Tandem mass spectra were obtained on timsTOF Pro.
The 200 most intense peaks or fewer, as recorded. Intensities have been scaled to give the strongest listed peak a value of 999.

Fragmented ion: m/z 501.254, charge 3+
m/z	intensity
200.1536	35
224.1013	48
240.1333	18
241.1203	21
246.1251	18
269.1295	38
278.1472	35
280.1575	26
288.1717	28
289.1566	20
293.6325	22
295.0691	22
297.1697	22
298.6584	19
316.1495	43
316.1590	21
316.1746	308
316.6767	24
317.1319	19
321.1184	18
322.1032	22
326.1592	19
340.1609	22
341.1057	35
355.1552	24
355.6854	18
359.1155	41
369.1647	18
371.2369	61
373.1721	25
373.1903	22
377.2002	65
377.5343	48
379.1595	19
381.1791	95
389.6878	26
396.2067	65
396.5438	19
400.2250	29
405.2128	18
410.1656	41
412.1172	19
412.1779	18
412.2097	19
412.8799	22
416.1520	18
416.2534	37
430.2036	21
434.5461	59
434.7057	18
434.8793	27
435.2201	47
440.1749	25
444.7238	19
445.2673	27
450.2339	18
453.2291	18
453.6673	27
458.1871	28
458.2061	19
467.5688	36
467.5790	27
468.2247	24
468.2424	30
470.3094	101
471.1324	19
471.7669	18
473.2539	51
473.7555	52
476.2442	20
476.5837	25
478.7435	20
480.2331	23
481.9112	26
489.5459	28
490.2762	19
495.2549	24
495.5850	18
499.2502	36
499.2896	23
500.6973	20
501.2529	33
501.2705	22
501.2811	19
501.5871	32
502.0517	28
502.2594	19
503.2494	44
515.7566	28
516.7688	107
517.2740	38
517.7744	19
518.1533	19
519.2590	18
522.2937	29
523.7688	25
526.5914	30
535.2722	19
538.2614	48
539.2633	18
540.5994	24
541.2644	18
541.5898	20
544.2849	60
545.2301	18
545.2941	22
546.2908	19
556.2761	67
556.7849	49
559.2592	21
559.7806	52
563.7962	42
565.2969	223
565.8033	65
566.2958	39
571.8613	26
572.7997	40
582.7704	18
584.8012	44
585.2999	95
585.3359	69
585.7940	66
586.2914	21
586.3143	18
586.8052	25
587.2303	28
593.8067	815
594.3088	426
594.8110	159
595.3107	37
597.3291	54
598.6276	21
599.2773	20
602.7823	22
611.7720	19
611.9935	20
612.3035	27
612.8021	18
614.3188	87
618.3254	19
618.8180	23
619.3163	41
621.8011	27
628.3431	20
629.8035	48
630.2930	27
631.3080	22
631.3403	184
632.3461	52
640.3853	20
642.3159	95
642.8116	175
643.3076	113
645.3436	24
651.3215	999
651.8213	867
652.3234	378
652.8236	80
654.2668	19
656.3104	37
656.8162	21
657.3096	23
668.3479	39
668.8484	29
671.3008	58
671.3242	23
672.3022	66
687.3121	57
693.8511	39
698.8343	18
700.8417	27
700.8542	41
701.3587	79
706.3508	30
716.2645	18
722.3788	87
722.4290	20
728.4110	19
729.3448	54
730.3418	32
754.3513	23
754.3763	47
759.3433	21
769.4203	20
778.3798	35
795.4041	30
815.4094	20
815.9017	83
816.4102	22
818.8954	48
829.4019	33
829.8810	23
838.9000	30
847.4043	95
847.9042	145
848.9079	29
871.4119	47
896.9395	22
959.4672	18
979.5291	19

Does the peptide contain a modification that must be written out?
No.

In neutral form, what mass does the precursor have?
1500.740 Da [(m/z − 1.00728) × 3].

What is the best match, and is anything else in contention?
TVDGPSAKDWRGGR 99%

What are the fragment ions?
| m/z | ion |
|---|---|
| 316.1495 | b3 |
| 316.1746 | y5²⁺ |
| 316.6767 | y5²⁺ isotope |
| 373.1721 | b4 |
| 396.2067 | y11³⁺ |
| 396.5438 | y11³⁺ isotope |
| 434.5461 | y12³⁺ |
| 434.8793 | y12³⁺ isotope |
| 445.2673 | y4 |
| 467.5688 | y13³⁺ |
| 473.2539 | y8²⁺ |
| 473.7555 | y8²⁺ isotope |
| 495.2549 | precursor-H2O³⁺ |
| 495.5850 | precursor-H2O³⁺ isotope |
| 499.2502 | PSAKD internal |
| 501.2529 | precursor³⁺ |
| 501.5871 | precursor³⁺ isotope |
| 516.7688 | y9²⁺ |
| 517.2740 | y9²⁺ isotope |
| 517.7744 | y9²⁺ 2nd isotope |
| 556.7849 | y10-NH3²⁺ |
| 565.2969 | y10²⁺ |
| 565.8033 | y10²⁺ isotope |
| 584.8012 | y11-H2O²⁺ |
| 585.2999 | y11-NH3²⁺ |
| 593.8067 | y11²⁺ |
| 594.3088 | y11²⁺ isotope |
| 594.8110 | y11²⁺ 2nd isotope |
| 595.3107 | y11²⁺ 3rd isotope |
| 614.3188 | y5-NH3 |
| 631.3403 | y5 |
| 632.3461 | y5 isotope |
| 642.3159 | y12-H2O²⁺ |
| 642.8116 | y12-NH3²⁺ |
| 643.3076 | y12-NH3²⁺ isotope |
| 651.3215 | y12²⁺ |
| 651.8213 | y12²⁺ isotope |
| 652.3234 | y12²⁺ 2nd isotope |
| 652.8236 | y12²⁺ 3rd isotope |
| 700.8542 | y13²⁺ |
| 729.3448 | y6-NH3 |
| 730.3418 | y6-NH3 isotope |
| 871.4119 | b9 |